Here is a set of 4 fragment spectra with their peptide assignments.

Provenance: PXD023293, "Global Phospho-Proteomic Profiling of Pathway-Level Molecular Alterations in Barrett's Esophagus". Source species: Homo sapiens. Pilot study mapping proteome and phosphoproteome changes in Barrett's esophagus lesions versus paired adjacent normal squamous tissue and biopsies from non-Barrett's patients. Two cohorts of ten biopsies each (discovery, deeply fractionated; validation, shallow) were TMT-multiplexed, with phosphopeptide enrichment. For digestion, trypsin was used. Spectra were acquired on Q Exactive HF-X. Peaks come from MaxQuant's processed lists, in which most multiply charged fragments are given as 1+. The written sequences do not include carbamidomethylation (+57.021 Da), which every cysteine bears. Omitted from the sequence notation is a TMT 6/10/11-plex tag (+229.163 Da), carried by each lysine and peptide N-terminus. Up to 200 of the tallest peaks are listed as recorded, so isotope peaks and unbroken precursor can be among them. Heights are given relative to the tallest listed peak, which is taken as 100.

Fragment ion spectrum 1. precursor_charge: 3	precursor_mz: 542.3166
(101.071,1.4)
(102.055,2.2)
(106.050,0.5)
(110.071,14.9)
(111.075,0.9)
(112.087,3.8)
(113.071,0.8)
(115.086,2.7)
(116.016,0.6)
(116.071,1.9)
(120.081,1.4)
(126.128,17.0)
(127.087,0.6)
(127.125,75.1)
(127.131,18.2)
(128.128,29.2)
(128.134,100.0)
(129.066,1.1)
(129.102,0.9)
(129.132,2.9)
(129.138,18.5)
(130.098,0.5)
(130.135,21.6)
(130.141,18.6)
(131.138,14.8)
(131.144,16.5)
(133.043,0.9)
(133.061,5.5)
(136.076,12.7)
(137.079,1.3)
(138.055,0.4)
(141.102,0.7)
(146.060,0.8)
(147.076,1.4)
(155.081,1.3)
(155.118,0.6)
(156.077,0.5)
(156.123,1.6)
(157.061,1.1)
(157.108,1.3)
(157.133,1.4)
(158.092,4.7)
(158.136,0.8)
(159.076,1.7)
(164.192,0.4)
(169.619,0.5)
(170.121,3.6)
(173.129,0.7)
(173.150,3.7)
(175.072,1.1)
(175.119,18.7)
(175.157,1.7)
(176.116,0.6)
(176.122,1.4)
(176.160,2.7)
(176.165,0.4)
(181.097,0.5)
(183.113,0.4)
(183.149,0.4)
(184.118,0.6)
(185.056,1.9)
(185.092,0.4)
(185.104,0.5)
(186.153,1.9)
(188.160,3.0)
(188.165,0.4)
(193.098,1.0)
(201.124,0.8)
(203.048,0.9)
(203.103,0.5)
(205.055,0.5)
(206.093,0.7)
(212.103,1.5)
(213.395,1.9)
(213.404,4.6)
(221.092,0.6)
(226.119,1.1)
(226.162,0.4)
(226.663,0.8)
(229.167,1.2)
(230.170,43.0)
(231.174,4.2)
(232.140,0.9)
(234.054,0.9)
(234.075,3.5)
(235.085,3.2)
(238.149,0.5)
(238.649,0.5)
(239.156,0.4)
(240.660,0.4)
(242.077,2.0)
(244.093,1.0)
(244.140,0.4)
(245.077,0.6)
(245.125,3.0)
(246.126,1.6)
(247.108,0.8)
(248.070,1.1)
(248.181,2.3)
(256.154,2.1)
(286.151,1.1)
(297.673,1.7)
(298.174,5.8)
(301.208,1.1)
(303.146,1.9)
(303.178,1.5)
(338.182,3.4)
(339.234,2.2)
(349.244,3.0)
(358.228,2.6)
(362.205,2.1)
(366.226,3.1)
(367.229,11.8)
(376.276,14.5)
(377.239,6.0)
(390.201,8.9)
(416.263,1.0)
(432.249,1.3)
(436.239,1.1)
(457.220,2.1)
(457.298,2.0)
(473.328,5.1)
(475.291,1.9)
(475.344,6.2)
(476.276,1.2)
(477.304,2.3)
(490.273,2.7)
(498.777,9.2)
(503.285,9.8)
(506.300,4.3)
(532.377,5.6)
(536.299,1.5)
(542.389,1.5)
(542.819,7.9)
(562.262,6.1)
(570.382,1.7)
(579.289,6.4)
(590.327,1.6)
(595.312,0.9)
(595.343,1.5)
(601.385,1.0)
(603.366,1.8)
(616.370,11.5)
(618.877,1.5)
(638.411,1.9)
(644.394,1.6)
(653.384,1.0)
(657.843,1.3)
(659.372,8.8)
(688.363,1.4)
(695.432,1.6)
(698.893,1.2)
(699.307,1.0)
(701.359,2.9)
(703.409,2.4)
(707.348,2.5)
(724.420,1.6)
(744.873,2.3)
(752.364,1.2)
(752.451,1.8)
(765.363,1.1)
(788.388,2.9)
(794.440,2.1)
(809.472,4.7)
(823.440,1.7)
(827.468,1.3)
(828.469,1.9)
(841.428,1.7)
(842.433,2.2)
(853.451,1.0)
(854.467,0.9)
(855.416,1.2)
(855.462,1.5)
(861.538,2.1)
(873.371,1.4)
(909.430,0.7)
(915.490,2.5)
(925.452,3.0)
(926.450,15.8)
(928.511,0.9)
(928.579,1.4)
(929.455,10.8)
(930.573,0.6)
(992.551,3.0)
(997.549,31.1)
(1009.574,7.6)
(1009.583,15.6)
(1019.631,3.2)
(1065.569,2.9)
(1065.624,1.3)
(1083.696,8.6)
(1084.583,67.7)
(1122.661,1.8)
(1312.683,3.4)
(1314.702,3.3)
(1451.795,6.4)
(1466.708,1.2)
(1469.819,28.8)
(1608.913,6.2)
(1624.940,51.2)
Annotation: y1 +R 175.119; y2 +K 532.377; y6 1009.574; y7 +I 1122.661; b1 +C 390.201; b2 +I 503.285; b3 +I 616.370; b5 +PN 827.468; y1-H2O 157.108; y1-NH3 158.092; y3-NH3 644.394; y6-NH3 992.551; a1 362.205; a2 475.291; precursor 1624.940; imm(E) 102.055; imm(H) 110.071; imm(R-NH3) 112.087; imm(C(cam)) 133.043; tag ion 230.170; tag reporter 126.128; tag reporter 127.125; tag reporter 127.131; tag reporter 128.128; tag reporter 128.134; tag reporter 129.132; tag reporter 129.138; tag reporter 130.135; tag reporter 130.141; tag reporter 131.138; tag reporter 131.144; imm(H) iso1 111.075; y1 iso1 176.122; tag ion iso1 231.174
Plausible peptides:
1. CIIPNHEKR (0.90)

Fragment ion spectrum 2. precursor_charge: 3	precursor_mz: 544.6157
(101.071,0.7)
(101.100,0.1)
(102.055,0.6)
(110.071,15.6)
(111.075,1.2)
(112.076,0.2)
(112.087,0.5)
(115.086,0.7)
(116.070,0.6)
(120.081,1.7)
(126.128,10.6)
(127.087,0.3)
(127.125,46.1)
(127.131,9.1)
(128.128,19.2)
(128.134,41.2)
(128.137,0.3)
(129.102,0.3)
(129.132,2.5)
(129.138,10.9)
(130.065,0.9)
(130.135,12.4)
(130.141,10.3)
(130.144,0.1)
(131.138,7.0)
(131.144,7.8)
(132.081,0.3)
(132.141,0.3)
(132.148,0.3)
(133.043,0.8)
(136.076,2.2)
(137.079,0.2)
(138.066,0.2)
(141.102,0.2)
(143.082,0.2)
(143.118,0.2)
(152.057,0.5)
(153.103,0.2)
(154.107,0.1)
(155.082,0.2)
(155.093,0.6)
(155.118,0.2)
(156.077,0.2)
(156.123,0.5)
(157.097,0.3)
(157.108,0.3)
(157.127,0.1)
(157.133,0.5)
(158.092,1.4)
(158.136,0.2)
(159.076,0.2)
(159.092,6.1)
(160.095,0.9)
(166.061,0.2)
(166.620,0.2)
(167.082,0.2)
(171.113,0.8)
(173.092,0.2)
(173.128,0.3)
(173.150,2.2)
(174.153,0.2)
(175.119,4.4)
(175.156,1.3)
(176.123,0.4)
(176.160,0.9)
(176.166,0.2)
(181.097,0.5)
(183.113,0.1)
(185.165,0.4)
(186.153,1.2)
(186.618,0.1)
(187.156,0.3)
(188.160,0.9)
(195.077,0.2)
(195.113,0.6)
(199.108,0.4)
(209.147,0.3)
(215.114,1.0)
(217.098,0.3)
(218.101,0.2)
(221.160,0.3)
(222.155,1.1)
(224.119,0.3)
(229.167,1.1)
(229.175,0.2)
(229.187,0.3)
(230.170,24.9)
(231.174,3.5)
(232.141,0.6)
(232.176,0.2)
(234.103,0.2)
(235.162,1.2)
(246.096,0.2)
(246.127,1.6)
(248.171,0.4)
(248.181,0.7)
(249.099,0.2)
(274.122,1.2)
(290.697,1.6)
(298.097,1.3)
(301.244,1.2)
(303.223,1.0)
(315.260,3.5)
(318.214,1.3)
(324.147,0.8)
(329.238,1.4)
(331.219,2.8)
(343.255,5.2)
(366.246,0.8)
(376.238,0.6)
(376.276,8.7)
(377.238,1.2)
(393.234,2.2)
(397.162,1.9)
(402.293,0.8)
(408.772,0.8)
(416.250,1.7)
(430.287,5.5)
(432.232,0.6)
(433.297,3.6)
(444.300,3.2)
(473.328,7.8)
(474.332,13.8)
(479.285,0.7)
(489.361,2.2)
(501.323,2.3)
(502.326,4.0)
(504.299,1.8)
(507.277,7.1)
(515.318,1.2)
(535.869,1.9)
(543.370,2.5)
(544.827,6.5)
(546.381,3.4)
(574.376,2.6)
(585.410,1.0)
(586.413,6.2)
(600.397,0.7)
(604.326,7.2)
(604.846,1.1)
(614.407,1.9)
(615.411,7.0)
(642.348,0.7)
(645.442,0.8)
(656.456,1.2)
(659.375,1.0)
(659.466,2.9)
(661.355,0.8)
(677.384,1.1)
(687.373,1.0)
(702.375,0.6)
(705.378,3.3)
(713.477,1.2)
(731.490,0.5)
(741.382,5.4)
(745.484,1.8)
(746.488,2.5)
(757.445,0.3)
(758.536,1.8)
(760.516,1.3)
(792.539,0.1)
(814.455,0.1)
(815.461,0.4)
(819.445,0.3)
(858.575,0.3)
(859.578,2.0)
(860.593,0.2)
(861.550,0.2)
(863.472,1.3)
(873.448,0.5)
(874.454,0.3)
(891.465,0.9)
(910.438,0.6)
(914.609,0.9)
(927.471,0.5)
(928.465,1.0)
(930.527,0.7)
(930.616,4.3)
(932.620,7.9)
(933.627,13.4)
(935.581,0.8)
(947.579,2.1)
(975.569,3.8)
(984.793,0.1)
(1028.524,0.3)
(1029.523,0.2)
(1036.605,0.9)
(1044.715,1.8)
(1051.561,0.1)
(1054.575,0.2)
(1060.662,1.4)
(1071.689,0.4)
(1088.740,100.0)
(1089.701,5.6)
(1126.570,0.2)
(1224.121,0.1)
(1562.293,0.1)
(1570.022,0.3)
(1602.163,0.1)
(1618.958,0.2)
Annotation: y1 +R 175.119; y2 +G 232.141; y6 741.382; b1 +Y 393.234; b2 +N 507.277; b3 +P 604.326; b4 +T 705.378; b6 +WH 1028.524; y1-H2O 157.108; y1-NH3 158.092; y2-NH3 215.114; y7-NH3 910.438; b4-H2O 687.373; b5-H2O 873.448; a2 479.285; a4 677.384; imm(H) 110.071; imm(R-NH3) 112.087; imm(C(cam)) 133.043; imm(Y) 136.076; imm(W) 159.092; tag ion 230.170; tag reporter 126.128; tag reporter 127.125; tag reporter 127.131; tag reporter 128.128; tag reporter 128.134; tag reporter 128.137; tag reporter 129.132; tag reporter 129.138; tag reporter 130.135; tag reporter 130.141; tag reporter 130.144; tag reporter 131.138; tag reporter 131.144; imm(H) iso1 111.075; tag reporter iso1 132.141; tag reporter iso1 132.148; imm(Y) iso1 137.079; imm(W) iso1 160.095; y1 iso1 176.123; tag ion iso1 231.174; tag ion iso2 232.176; b5-H2O iso1 874.454; b6 iso1 1029.523
Plausible peptides:
1. YNPTWHCIVGR (0.99)

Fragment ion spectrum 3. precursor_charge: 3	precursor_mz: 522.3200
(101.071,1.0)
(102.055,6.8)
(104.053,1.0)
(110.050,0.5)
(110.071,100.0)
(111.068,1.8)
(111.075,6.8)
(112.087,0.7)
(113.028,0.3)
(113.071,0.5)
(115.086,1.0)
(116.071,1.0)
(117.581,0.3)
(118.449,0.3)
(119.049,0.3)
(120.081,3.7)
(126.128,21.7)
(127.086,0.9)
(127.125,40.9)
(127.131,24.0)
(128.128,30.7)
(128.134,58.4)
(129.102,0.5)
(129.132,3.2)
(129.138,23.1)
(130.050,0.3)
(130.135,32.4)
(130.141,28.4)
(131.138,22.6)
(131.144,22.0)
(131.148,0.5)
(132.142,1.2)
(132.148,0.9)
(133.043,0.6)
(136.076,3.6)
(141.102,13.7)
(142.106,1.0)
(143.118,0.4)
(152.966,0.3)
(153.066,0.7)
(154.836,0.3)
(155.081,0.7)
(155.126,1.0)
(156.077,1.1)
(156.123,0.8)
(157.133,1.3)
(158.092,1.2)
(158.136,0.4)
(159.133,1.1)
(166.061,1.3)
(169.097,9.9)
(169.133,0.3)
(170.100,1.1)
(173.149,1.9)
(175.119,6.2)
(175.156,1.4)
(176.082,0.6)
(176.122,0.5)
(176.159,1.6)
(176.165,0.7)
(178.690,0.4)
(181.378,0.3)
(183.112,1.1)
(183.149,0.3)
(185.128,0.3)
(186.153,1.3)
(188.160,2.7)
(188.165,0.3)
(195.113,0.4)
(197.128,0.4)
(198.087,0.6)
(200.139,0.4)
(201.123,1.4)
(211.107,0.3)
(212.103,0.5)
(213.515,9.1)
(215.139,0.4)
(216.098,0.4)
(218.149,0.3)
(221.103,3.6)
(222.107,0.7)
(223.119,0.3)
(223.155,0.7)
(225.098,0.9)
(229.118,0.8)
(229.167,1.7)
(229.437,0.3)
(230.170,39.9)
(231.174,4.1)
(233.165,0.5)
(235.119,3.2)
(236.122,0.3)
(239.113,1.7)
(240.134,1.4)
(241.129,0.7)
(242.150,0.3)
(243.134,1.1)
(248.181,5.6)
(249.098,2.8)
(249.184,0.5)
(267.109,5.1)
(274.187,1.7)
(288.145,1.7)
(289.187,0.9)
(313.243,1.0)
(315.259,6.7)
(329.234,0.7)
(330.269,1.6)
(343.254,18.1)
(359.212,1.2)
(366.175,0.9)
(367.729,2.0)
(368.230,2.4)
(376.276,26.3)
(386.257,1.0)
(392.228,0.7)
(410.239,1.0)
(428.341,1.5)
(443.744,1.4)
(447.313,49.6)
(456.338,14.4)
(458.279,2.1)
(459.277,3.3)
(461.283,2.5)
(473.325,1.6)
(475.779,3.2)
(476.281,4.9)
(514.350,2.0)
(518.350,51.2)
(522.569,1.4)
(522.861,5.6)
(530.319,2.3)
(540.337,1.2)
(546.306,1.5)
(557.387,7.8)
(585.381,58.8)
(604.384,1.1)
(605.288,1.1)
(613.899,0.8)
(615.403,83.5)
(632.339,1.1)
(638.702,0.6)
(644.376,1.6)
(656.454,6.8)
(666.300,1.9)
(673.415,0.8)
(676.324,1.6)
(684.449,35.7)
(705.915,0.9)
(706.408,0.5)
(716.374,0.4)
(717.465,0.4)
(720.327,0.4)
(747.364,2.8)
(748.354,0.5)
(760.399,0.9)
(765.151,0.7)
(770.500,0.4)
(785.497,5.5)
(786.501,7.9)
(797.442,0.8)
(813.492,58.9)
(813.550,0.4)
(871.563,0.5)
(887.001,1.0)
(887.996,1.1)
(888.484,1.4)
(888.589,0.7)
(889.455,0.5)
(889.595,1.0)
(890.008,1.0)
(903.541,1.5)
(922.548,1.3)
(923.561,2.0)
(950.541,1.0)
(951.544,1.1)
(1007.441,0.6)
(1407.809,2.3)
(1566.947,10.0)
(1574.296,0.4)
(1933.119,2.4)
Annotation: y1 +K 376.276; y2 +A 447.313; y3 +A 518.350; y4 +P 615.403; b1 +L 343.254; b2 +L 456.338; b3 +E 585.381; b4 +V 684.449; b5 +E 813.492; b6(2+) +H 475.779; y8-H2O(2+) 546.306; a1 315.259; a2 428.341; a3 557.387; a4 656.454; a5 785.497; int. PA-CO 141.102; int. PA 169.097; int. EV-CO 201.123; int. EV-H2O 211.107; int. LE-CO 215.139; int. EV 229.118; int. HP 235.119; int. EH-CO 239.113; int. PAA 240.134; int. LE 243.134; int. EH-H2O 249.098; int. EH 267.109; int. VEH 366.175; imm(E) 102.055; imm(H) 110.071; tag ion 230.170; tag reporter 126.128; tag reporter 127.125; tag reporter 127.131; tag reporter 128.128; tag reporter 128.134; tag reporter 129.132; tag reporter 129.138; tag reporter 130.135; tag reporter 130.141; tag reporter 131.138; tag reporter 131.144; tag reporter 131.148; imm(H) iso1 111.075; tag reporter iso1 132.142; tag reporter iso1 132.148; int. PA-CO iso1 142.106; int. PA iso1 170.100; tag ion iso1 231.174; int. HP iso1 236.122
Plausible peptides:
1. LLEVEHPAAK (0.99)

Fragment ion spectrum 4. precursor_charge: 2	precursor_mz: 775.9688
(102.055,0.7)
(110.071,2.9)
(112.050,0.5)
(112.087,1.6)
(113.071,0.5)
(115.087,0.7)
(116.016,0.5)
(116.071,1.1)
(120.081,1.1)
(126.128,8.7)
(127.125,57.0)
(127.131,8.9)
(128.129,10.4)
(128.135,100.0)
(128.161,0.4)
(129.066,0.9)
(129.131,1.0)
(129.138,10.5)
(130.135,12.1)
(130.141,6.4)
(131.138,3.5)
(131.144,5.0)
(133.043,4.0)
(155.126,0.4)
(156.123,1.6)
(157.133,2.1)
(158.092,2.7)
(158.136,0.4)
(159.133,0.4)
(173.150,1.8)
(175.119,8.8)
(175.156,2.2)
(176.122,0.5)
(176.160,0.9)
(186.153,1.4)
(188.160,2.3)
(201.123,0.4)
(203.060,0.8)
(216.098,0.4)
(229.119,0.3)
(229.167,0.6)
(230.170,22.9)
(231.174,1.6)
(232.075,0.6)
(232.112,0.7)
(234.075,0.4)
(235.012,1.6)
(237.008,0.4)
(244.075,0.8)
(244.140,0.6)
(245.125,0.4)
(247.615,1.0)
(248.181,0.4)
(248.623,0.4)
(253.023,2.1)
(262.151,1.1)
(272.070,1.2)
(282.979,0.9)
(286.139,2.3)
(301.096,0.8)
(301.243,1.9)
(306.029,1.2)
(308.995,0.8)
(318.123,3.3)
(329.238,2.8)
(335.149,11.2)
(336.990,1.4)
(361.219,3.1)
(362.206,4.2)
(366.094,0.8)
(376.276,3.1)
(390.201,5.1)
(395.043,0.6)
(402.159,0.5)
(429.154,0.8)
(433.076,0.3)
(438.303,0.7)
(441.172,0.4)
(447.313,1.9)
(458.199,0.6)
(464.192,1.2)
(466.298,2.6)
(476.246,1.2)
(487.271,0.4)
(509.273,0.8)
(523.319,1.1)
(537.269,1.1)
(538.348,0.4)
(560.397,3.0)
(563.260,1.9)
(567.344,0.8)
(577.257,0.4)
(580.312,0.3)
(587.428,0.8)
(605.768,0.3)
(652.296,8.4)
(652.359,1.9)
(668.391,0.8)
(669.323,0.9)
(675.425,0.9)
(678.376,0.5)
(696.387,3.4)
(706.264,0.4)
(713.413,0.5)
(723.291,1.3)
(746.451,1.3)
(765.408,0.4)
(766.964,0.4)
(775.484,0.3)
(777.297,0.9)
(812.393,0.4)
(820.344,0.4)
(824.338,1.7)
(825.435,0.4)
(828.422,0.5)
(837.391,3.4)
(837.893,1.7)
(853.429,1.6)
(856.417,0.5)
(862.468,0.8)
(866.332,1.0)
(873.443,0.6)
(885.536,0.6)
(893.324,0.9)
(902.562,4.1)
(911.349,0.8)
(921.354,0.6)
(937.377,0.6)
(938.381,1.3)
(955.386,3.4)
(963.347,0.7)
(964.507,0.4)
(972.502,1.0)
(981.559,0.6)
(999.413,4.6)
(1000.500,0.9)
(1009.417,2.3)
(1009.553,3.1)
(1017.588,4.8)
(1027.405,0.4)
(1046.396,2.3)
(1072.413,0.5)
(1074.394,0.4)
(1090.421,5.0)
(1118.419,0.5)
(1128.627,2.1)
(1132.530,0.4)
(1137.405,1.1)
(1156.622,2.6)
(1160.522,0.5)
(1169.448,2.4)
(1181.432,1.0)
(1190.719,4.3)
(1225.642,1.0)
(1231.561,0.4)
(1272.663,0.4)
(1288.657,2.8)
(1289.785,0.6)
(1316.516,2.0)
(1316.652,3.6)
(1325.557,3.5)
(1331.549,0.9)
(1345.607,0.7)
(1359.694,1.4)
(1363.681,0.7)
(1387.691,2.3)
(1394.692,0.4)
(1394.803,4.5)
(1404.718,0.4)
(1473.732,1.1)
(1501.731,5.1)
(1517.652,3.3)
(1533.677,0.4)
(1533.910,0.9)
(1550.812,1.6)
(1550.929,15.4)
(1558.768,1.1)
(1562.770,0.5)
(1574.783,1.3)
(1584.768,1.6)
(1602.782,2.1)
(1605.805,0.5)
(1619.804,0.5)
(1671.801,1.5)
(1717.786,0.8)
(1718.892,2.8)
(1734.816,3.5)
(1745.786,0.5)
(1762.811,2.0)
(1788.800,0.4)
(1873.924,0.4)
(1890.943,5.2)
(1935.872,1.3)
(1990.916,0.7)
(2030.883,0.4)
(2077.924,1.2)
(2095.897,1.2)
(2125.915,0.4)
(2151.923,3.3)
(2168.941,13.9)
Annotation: y1 +R 175.119; y2 +S 262.151; y3 +V 361.219; y4 +D 476.246; y8 964.507; b1 +K 587.428; b5(2+) 538.348; b6 +D 1190.719; b7 +V 1289.785; y1-NH3 158.092; y2-H2O 244.140; y2-NH3 245.125; precursor-H2O(2+) 766.964; precursor 1550.929; imm(E) 102.055; imm(R-NH3) 112.087; imm(F) 120.081; tag ion 230.170; tag reporter 126.128; tag reporter 127.125; tag reporter 127.131; tag reporter 128.129; tag reporter 128.135; tag reporter 129.131; tag reporter 129.138; tag reporter 130.135; tag reporter 130.141; tag reporter 131.138; tag reporter 131.144; y1 iso1 176.122; tag ion iso1 231.174
Plausible peptides:
1. KVFIEDVSR (0.90)